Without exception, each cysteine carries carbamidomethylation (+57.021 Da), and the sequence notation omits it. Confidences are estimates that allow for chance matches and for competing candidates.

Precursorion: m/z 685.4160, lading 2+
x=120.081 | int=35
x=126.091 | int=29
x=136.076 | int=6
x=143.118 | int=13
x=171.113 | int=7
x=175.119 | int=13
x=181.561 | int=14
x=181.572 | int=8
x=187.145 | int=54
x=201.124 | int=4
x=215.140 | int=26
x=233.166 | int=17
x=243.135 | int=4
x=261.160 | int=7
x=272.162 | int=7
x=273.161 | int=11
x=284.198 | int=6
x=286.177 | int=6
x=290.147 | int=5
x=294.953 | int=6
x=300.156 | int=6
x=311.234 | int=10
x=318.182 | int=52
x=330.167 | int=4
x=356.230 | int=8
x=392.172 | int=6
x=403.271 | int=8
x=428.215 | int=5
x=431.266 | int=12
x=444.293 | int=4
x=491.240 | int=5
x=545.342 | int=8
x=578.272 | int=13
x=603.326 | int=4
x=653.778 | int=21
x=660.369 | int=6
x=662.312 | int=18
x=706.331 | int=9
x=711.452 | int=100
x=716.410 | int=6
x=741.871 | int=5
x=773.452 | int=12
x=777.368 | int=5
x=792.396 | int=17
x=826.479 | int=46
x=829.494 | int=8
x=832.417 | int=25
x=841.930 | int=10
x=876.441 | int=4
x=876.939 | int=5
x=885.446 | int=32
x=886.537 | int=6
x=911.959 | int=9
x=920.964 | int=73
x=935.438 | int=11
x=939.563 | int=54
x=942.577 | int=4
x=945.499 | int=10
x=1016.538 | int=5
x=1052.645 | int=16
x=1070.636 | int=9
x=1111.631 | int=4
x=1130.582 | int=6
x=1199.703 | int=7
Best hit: GLFIIDPK(ac)GVIR - firm
Modified residues: acetylation on K8 | Molecular formula: C65H108N16O16 | Monoisotopic mass: 1368.8129 Da | Precursor mass error: +3.3 ppm | Matched intensity: 41% | Cleavages seen: 7 of 11 | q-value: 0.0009 | Order not fixed by the main ion series: G1-L2, P7-K8, G9-I11
Peak identities: [(175.119, "y1"), (444.293, "y4"), (711.452, "y6"), (356.230, "y6(2+)"), (826.479, "y7"), (939.563, "y8"), (1052.645, "y9"), (171.113, "b2"), (318.182, "b3"), (431.266, "b4"), (143.118, "a2"), (403.271, "a4"), (120.081, "immonium F"), (126.091, "immonium K(ac)-17")]

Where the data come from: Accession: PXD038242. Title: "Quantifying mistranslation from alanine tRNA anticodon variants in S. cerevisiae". Taxonomy: Saccharomyces cerevisiae. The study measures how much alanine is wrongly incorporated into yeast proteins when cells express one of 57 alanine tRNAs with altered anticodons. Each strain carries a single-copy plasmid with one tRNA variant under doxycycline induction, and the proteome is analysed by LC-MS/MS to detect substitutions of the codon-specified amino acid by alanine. Conditions of this sample: material: cells; medium: medium lacking leucine and uracil. Digestion enzyme: trypsin. Fragmentation was carried out by HCD, with Orbitrap Eclipse as the instrument.